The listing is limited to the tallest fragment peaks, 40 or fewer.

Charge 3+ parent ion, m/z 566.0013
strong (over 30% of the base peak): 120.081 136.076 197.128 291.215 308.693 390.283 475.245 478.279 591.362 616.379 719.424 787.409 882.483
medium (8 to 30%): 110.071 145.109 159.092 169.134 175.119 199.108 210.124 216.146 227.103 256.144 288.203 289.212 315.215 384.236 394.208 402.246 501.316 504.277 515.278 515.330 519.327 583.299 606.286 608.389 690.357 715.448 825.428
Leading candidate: (+144.10)-FSVLQYVVPEVK(+144.10)
ID confidence: firm
Chemical formula: C76[13C]6H130N16[15N]2O20 | Precursor error: -1.8 ppm | Explained intensity: 64% | Cleavages seen: 9 of 11 | Measured neutral mass: 1694.982 Da
Assignments: 291.215 [y1], 390.283 [y2], 519.327 [y3], 616.379 [y4], 308.693 [y4^2], 715.448 [y5], 478.279 [b3], 591.362 [b4], 719.424 [b5], 882.483 [b6], 501.316 [y3-H2O], 169.134 [int VP-CO], 197.128 [int VP], 199.108 [int PE-CO], 227.103 [int PE], 120.081 [imm(F)], 136.076 [imm(Y)], 145.109 [whole tag]

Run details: Species: Mus musculus. Sample conditions: material: sperm; itraq mix: Cmtm4 knockout and wild type. Protease for the digest: trypsin. Tandem mass spectra were obtained on Q Exactive.